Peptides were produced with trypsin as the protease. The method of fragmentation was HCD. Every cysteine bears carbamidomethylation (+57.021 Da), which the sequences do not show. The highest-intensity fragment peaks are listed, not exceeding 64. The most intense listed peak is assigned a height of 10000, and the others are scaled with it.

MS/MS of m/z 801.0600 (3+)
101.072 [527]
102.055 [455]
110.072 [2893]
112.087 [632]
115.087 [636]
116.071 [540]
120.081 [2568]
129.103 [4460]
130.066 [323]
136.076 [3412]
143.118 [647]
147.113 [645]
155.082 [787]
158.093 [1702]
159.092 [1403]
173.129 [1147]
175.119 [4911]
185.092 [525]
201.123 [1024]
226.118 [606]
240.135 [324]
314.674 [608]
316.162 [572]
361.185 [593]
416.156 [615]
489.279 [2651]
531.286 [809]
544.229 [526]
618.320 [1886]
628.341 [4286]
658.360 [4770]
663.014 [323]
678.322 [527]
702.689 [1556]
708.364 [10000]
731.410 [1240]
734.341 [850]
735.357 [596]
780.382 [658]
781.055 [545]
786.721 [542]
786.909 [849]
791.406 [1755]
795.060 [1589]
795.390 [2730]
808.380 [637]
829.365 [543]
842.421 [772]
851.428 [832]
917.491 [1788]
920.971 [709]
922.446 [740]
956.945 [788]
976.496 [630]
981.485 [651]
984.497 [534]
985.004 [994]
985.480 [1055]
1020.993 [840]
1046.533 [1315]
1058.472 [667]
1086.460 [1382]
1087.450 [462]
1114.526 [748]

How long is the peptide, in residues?
Peptide length = 19 residues.

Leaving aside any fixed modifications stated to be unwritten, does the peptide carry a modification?
No modification to report.

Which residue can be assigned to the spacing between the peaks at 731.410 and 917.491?
The gap is 186.081, which matches tryptophan (W), residue mass 186.079.

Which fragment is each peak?
175.119 is y1 +R, 489.279 is y5, 618.320 is y6 +E, 731.410 is y7 +I, 917.491 is y8 +W, 1046.533 is y9 +E, 658.360 is y11++ +LR, 786.909 is y13++ +QE, 851.428 is y14++ +E, 708.364 is y17+++ +HQR, 416.156 is b3 +YDH, 829.365 is b6 +QRE, 1086.460 is b8 +QE, 678.322 is b10++ +LR, 956.945 is b14++, 985.480 is b15++ +G, 158.093 is y1-NH3, 316.162 is y3-NH3, 842.421 is y14-H2O++, 920.971 is y15-NH3++, 984.497 is y16-H2O++, 985.004 is y16-NH3++, 734.341 is b11-NH3++, 1058.472 is a8, 795.060 is parent-H2O+++, 795.390 is parent-NH3+++, 173.129 is int(VT-CO), 201.123 is int(VT), 101.072 is imm Q, 102.055 is imm E, 110.072 is imm H, 112.087 is imm R-NH3, 136.076 is imm Y, 159.092 is imm W

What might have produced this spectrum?
YDHQREQELREWIEGVTGR, probability 0.99